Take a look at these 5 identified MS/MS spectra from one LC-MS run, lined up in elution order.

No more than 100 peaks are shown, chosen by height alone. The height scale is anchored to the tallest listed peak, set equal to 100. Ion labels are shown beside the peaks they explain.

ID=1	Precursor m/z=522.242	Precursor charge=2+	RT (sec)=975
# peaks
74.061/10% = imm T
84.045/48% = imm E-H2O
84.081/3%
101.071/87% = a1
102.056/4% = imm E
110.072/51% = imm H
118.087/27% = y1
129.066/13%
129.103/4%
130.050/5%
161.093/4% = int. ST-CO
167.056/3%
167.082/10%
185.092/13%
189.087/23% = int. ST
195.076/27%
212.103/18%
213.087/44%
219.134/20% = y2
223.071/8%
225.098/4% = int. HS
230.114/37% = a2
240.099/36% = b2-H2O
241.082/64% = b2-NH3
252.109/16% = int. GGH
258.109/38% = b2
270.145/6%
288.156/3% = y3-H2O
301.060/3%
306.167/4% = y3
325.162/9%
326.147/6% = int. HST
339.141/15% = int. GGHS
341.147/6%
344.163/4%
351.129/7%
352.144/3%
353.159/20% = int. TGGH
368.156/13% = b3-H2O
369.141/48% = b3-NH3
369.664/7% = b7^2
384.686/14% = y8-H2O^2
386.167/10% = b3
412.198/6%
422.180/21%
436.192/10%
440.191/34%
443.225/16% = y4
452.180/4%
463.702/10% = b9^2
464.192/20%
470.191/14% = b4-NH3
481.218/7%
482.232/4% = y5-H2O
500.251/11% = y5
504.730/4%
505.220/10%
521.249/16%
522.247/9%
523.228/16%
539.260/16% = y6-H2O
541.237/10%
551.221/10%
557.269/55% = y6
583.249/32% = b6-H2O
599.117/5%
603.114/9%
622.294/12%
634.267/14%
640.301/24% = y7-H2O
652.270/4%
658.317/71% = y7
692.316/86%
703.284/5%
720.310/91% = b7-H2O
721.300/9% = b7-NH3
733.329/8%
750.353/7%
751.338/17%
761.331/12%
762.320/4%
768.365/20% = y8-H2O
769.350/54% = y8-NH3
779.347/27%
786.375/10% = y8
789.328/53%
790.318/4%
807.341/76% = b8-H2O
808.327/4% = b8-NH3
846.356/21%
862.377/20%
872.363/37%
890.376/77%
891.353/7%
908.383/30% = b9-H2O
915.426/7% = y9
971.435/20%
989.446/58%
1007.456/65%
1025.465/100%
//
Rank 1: QEQTGGHSTV
Est. probability: 0.99
Modified residues: none
Calculated mass: 1042.4680 Da
Source protein: Small ubiquitin-related modifier 1 (SUMO1, P63165)
Location: 92-101
Neutral mass: 1042.469 Da

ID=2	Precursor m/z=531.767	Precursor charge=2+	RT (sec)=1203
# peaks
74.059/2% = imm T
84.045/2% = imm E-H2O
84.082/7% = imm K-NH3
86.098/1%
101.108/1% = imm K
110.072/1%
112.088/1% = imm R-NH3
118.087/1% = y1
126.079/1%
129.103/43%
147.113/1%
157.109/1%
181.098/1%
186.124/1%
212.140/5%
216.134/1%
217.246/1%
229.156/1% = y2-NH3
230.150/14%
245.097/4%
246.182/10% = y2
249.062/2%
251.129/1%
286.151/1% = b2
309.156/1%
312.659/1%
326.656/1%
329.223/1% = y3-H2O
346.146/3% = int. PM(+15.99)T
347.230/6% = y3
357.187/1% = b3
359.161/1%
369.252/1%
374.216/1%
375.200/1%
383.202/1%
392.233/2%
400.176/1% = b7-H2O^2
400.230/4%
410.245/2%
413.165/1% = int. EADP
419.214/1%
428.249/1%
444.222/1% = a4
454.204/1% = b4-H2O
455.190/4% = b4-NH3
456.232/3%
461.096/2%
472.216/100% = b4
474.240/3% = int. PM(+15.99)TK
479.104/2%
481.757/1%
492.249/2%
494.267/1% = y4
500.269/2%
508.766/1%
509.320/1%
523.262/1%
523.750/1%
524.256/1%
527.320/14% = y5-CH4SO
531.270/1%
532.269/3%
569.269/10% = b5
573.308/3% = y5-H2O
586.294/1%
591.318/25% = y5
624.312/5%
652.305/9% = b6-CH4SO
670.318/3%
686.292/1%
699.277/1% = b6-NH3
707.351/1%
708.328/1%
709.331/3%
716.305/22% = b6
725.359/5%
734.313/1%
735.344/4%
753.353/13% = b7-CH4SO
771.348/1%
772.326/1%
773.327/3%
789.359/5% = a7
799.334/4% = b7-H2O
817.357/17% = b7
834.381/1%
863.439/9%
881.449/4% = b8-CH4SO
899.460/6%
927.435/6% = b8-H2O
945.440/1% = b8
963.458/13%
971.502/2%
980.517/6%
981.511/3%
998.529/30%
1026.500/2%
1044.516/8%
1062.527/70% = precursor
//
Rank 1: READPM(+15.99)TKV
Est. probability: 0.99
Modified residues: oxidation on M6
Calculated mass: 1061.5175 Da
Source protein: Synaptobrevin homolog YKT6 (YKT6, O15498)
Location: 134-142
Neutral mass: 1061.519 Da

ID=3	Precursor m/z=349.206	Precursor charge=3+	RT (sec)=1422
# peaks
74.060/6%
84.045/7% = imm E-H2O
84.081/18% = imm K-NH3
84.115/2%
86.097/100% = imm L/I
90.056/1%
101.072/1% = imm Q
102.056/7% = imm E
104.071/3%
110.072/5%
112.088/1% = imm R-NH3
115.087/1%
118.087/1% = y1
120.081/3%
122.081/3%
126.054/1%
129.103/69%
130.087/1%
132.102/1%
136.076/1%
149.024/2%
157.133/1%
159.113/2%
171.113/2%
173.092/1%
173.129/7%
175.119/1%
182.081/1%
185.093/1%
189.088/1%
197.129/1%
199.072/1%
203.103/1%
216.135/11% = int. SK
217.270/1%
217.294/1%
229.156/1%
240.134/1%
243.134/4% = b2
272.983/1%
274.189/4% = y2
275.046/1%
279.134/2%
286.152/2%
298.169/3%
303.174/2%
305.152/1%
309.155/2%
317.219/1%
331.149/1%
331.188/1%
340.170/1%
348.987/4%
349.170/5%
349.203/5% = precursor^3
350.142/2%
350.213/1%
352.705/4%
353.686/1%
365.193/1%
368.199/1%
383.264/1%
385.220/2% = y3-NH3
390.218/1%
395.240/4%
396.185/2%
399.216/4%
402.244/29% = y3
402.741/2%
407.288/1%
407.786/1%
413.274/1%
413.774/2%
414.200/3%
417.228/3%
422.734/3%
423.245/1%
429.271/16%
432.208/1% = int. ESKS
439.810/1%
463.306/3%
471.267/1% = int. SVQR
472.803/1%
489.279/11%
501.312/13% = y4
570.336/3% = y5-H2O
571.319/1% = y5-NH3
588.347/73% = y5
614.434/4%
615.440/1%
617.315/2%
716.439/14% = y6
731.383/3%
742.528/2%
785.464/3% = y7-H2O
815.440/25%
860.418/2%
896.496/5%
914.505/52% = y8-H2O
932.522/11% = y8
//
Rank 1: LESKSVQRV
Est. probability: 0.99
Modified residues: none
Calculated mass: 1044.5928 Da
Source protein: Proliferation marker protein Ki-67 (MKI67, P46013)
Location: 3214-3222
Neutral mass: 1044.596 Da

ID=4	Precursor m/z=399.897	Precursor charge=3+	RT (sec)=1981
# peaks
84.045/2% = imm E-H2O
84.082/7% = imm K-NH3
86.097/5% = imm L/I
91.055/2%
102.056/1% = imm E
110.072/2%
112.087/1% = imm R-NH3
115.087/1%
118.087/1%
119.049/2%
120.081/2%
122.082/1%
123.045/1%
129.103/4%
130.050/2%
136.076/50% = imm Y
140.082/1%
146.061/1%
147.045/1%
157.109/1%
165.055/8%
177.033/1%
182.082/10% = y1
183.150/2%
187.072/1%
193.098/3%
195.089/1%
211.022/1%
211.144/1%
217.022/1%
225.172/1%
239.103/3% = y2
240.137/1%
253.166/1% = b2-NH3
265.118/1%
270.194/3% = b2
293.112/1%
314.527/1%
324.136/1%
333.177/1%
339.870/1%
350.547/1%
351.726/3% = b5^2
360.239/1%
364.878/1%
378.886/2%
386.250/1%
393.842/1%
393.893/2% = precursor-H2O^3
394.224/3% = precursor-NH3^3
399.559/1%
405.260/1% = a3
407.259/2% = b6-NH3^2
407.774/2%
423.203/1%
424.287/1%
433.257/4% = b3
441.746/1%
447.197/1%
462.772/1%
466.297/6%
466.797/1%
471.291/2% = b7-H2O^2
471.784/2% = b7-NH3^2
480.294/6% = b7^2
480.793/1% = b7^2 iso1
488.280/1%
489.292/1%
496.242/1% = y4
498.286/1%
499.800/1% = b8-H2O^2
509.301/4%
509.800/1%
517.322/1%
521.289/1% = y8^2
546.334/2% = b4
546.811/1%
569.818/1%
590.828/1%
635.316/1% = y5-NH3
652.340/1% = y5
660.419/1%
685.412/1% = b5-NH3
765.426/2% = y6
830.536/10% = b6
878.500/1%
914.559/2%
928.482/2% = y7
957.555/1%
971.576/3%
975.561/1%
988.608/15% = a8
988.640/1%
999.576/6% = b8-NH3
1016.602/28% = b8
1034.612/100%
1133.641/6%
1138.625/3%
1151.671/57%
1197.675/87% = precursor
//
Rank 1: RLYLRKEGY
Est. probability: 0.99
Modified residues: none
Calculated mass: 1196.6666 Da
Source protein: Alpha-centractin (ACTR1A, P61163)
Location: 195-203
Neutral mass: 1196.669 Da

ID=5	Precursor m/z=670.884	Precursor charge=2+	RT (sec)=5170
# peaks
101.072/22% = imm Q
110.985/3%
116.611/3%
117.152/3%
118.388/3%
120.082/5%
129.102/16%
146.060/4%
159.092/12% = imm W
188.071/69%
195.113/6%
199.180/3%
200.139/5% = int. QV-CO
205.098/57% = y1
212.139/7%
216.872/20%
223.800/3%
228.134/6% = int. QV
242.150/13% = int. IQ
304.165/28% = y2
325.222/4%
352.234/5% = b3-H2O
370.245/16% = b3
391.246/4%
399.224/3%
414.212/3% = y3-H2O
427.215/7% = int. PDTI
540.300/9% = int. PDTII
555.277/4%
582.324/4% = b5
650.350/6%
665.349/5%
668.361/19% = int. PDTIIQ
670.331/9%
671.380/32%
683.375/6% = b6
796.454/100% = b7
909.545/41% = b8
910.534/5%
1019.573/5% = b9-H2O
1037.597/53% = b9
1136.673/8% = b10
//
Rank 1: KIQPDTIIQVW
Est. probability: 0.99
Modified residues: none
Calculated mass: 1339.7500 Da
Source protein: Beta-hexosaminidase subunit alpha (HEXA, P06865)
Location: 382-392
Neutral mass: 1339.753 Da

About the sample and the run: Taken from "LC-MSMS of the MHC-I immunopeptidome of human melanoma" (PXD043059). Taxonomy: Homo sapiens. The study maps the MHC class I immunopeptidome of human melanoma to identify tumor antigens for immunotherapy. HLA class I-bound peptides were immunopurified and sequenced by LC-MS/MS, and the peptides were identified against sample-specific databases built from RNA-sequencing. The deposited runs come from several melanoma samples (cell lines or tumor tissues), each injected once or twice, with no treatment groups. Sample conditions: extract: MHC class I immunoprecipitated peptides. No enzymatic digestion preceded the measurement of these peptides. Tandem mass spectra were obtained on orbitrap.